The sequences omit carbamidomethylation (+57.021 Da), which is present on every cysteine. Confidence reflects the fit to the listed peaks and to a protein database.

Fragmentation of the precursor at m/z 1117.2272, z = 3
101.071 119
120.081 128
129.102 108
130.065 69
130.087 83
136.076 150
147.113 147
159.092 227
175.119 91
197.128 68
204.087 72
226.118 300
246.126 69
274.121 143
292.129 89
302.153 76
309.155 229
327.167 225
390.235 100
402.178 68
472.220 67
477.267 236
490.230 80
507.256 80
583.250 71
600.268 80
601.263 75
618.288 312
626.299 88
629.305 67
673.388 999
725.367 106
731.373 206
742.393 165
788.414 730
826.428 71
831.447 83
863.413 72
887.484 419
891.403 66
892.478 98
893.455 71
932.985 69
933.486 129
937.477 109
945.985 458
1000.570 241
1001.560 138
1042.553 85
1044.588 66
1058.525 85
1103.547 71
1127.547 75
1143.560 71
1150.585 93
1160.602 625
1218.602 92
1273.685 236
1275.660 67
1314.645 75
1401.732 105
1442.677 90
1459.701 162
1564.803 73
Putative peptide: IMGLNNVTSQSWQPQTYQICLVDPVSGSVK 0.99
Molecular formula: C146H233N39O47S2; Theoretical neutral mass: 3348.6482 Da; Precursor error: +3.4 ppm; Intensity explained: 78%; From protein: Rab3 GTPase-activating protein non-catalytic subunit (RAB3GAP2, Q9H2M9); Protein positions: 504-533; Protein's organism: Homo sapiens; Order taken from the database: I1-G3, L4-V7, T8-Q10, S11-Q13, P14-T16, P24-V25, G27-V29
Peak labels: [(147.113, "y1"), (390.235, "y4"), (477.267, "y5"), (673.388, "y7"), (788.414, "y8"), (887.484, "y9"), (1000.570, "y10"), (1160.602, "y11"), (1273.685, "y12"), (1401.732, "y13"), (1564.803, "y14"), (945.985, "y17²⁺"), (302.153, "b3"), (742.393, "b7"), (1058.525, "b10"), (1459.701, "b13"), (129.102, "y1-H2O"), (130.087, "y1-NH3"), (937.477, "y17-NH3²⁺"), (626.299, "b6-NH3"), (725.367, "b7-NH3"), (1127.547, "b11-H2O"), (1442.677, "b13-NH3"), (197.128, "internal PV"), (226.118, "internal QP"), (246.126, "internal SW-CO"), (274.121, "internal SW"), (292.129, "internal YQ"), (309.155, "internal PQT-H2O"), (327.167, "internal PQT"), (402.178, "internal QSW"), (490.230, "internal PQTY"), (618.288, "internal PQTYQ"), (731.373, "internal PQTYQI"), (101.071, "imm Q"), (136.076, "imm Y"), (159.092, "imm W")]

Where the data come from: Organism: Homo sapiens. Recorded for this sample: material: cell line; strain: KURAMOCHI. The enzyme used for digestion was trypsin. The technique used to fragment the peptides was HCD.